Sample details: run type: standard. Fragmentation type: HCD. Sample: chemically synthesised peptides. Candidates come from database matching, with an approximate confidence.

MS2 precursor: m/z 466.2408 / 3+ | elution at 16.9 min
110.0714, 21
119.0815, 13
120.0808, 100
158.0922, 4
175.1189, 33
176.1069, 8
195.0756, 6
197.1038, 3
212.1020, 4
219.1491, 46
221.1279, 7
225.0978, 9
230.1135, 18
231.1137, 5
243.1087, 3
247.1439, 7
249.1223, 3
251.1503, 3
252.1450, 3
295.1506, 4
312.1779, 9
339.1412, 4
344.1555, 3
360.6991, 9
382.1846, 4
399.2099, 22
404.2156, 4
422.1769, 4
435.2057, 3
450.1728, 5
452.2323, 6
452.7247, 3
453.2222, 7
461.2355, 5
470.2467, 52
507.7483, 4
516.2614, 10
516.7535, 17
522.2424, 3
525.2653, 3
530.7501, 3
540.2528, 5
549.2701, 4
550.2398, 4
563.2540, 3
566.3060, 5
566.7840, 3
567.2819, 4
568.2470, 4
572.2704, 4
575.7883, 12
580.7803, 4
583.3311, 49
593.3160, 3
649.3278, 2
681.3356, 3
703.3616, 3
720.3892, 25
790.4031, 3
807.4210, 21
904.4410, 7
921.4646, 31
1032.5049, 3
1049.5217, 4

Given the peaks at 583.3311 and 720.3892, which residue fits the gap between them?
Gap of 137.0581 observed, consistent with residue mass 137.0589 for histidine (H).

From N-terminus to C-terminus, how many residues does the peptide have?
12 amino acid residues.

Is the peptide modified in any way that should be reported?
No, there is none to report.

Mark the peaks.
mz,ion
175.1189,y1 +R
312.1779,y2 +H
399.2099,y3 +S
470.2467,y4 +A
583.3311,y5 +L
720.3892,y6 +H
360.6991,y6(2+)
807.4210,y7 +S
404.2156,y7(2+)
921.4646,y8 +N
461.2355,y8(2+)
1049.5217,y9 +Q
525.2653,y9(2+)
575.7883,y10(2+) +T
649.3278,y11(2+) +F
247.1439,b2 +VF
158.0922,y1-17
295.1506,y2-17
382.1846,y3-17
452.2323,y4-18
453.2222,y4-17
566.3060,y5-17
703.3616,y6-17
904.4410,y8-17
452.7247,y8-17(2+)
1032.5049,y9-17
516.2614,y9-18(2+)
516.7535,y9-17(2+)
566.7840,y10-18(2+)
219.1491,a2
197.1038,int. SH-28
212.1020,int. TQ-18
221.1279,int. FT-28
225.0978,int. SH
230.1135,int. TQ
231.1137,int. FT-18
243.1087,int. QN
249.1223,int. FT
251.1503,int. HL
339.1412,int. NSH
344.1555,int. TQN
110.0714,H immonium
120.0808,F immonium
567.2819,y10-18(2+) M+1

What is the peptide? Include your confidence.
1. VFTQNSHLASHR: near certain

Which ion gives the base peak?
Identity of m/z 120.0808: F immonium - the immonium ion of phenylalanine.

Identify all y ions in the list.
y1, y2, y3, y4, y5, y6, y7, y8, y9, y10 and y11.

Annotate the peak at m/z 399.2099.
m/z 399.2099 is y3: the last 3 residues (SHR), charge 1+.